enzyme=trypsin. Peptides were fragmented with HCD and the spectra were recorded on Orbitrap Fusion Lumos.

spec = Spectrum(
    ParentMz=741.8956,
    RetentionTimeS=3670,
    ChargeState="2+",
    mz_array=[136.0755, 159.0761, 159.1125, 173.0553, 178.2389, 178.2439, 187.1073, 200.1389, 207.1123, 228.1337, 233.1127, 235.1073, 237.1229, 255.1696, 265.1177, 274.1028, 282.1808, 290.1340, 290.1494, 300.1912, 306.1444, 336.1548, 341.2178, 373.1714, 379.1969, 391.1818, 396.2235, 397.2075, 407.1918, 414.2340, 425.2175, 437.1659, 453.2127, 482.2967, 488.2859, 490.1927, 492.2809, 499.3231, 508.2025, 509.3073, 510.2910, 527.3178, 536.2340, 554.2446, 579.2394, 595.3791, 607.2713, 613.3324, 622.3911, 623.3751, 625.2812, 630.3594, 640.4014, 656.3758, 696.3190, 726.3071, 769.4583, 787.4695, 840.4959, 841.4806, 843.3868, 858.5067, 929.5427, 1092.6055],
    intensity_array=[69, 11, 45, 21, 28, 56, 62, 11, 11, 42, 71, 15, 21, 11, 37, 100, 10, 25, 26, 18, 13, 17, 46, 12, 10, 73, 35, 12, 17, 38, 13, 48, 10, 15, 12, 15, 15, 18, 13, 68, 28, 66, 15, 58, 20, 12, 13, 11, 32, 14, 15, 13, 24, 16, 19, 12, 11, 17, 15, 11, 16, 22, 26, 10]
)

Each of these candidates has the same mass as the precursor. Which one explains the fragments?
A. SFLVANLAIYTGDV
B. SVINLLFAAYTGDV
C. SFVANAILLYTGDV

Option B: SVINLLFAAYTGDV.

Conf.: confident
Peak annotations: 274.1028 int(TGD), 391.1818 y4, 233.1127 y2, 136.0755 immonium Y, 509.3073 b5-18, 527.3178 b5, 187.1073 b2, 554.2446 y5, 437.1659 int(YTGD), 341.2178 int(INL), 159.1125 a2, 228.1337 int(IN), 414.2340 b4, 265.1177 int(YT), 396.2235 b4-18, 622.3911 b6-18, 510.2910 b5-17, 929.5427 b9, 290.1494 int(FAA), 290.1340 y3, 640.4014 b6, 858.5067 b8, 237.1229 int(YT-28), 173.0553 int(GD), 696.3190 y7, 499.3231 a5, 300.1912 b3, 336.1548 int(AYT), 407.1918 int(AAYT), 787.4695 b7, 843.3868 y8, 536.2340 y5-18, 625.2812 y6, 235.1073 int(AY), 840.4959 b8-18, 623.3751 b6-17, 607.2713 y6-18, 306.1444 int(AAY), 373.1714 y4-18, 488.2859 int(NLLF), 397.2075 b4-17, 769.4583 b7-18, 200.1389 int(IN-28), 159.0761 int(TG), 841.4806 b8-17, 207.1123 int(AY-28), 282.1808 b3-18, 1092.6055 b10, 453.2127 int(FAAY)